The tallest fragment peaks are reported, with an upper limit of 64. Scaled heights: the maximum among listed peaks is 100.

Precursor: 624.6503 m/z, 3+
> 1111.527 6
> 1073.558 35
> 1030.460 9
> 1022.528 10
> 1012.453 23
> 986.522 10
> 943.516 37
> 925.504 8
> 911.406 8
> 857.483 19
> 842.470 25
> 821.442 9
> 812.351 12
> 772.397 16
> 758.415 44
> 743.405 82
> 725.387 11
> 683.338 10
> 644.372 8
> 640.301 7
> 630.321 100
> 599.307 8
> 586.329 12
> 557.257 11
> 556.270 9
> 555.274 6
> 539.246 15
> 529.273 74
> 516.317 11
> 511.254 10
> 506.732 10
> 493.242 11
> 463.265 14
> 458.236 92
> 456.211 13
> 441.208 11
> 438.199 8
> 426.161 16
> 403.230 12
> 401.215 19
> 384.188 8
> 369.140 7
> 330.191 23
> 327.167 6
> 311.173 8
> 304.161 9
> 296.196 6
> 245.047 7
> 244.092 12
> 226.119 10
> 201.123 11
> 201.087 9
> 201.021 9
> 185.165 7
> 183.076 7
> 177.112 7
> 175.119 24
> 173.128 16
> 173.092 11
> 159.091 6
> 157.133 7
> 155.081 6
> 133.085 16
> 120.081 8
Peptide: EAADGIEGSVTVLTAGPER (confidence 0.99)
Modifications: none
Precursor error: +1.0 ppm
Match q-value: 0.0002
Protein match: Electron transfer flavoprotein subunit beta (etfB, P9WNG7)
Position in protein: 54-72
Protein's organism: Mycobacterium tuberculosis
Annotated peaks:
> 1111.527 6 b12-H2O
> 1073.558 35 unassigned
> 1030.460 9 b11
> 1022.528 10 unassigned
> 1012.453 23 b11-H2O
> 986.522 10 unassigned
> 943.516 37 y9
> 925.504 8 y9-H2O
> 911.406 8 b10-H2O
> 857.483 19 unassigned
> 842.470 25 y8
> 821.442 9 unassigned
> 812.351 12 unassigned
> 772.397 16 unassigned
> 758.415 44 unassigned
> 743.405 82 y7
> 725.387 11 y7-H2O
> 683.338 10 unassigned
> 644.372 8 unassigned
> 640.301 7 unassigned
> 630.321 100 y6
> 599.307 8 unassigned
> 586.329 12 unassigned
> 557.257 11 b6
> 556.270 9 unassigned
> 555.274 6 unassigned
> 539.246 15 b6-H2O
> 529.273 74 y5
> 516.317 11 unassigned
> 511.254 10 unassigned
> 506.732 10 unassigned
> 493.242 11 unassigned
> 463.265 14 unassigned
> 458.236 92 y4
> 456.211 13 unassigned
> 441.208 11 y4-NH3
> 438.199 8 unassigned
> 426.161 16 b5-H2O
> 403.230 12 unassigned
> 401.215 19 y3
> 384.188 8 y3-NH3
> 369.140 7 b4-H2O
> 330.191 23 unassigned
> 327.167 6 TAGP internal
> 311.173 8 unassigned
> 304.161 9 y2
> 296.196 6 unassigned
> 245.047 7 unassigned
> 244.092 12 ADG internal
> 226.119 10 AGP internal
> 201.123 11 VT internal
> 201.087 9 b2
> 201.021 9 unassigned
> 185.165 7 unassigned
> 183.076 7 b2-H2O
> 177.112 7 unassigned
> 175.119 24 y1
> 173.128 16 VT-CO internal
> 173.092 11 a2
> 159.091 6 unassigned
> 157.133 7 unassigned
> 155.081 6 GP internal
> 133.085 16 unassigned
> 120.081 8 unassigned

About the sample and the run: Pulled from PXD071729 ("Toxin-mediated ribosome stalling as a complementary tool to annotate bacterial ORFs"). Sample from Mycobacterium tuberculosis H37Rv. Cleaved with trypsin. Note that the instrument was Orbitrap Eclipse.